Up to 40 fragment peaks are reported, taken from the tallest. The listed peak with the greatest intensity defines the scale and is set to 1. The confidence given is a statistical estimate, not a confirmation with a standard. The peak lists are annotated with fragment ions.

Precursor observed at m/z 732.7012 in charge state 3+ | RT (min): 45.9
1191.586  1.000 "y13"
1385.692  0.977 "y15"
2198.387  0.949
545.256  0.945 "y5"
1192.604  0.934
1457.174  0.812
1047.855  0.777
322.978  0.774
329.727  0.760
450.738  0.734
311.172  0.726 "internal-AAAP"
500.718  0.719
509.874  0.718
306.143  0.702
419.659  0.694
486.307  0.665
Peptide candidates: {"QEAPTAAAAPPPPAPAAAAPADDK": "60%", "another sequence or form": "40%"}

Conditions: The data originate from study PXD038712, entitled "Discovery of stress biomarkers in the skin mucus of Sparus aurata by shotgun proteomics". The origin of the sample is Sparus aurata. For digestion, trypsin was used. The mass spectrometer used for acquisition was Q Exactive.